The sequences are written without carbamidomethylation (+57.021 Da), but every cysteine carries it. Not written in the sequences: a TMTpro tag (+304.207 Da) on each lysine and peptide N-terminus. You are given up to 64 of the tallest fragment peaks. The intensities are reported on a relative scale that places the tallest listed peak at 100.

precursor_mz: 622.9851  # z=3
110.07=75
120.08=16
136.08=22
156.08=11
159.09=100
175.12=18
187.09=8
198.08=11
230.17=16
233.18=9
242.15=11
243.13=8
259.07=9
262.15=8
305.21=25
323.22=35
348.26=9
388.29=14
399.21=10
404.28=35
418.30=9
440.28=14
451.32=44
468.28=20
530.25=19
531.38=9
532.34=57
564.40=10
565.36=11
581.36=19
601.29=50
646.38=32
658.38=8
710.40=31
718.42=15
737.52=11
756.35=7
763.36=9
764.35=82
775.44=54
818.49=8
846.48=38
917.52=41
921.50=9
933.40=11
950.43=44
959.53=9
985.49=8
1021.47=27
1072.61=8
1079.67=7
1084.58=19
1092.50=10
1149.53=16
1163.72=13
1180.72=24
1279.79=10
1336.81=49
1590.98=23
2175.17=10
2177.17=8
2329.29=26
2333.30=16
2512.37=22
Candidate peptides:
1) VQWGAAWYAMHSR - very strong
Calculated mass: 1865.9320 Da
Precursor error: +0.8 ppm
Matched intensity: 54%
Backbone bonds with an ion: 12 of 12
Taxon: Rattus norvegicus
Measured neutral mass: 1865.933 Da
Order not shown by the fragments: none
Marked peaks: 110.07 is imm. H, 136.08 is imm. Y, 159.09 is imm. W, 175.12 is y(1), 262.15 is y(2), 305.21 is intact tag, 399.21 is y(3), 404.28 is b(1), 530.25 is y(4), 532.34 is b(2), 601.29 is y(5), 718.42 is b(3), 764.35 is y(6), 775.44 is b(4), 818.49 is a(5), 846.48 is b(5), 917.52 is b(6), 933.40 is y(7)-NH3, 950.43 is y(7), 1021.47 is y(8), 1092.50 is y(9), 1149.53 is y(10)

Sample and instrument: Biological source: Rattus norvegicus. Experimental condition: material: hippocampus; time: aged (70 weeks old at start); tmt mix: ethanol gavage and water gavage rats; fraction: 19. The protease here was trypsin. The spectra were recorded on Q Exactive HF.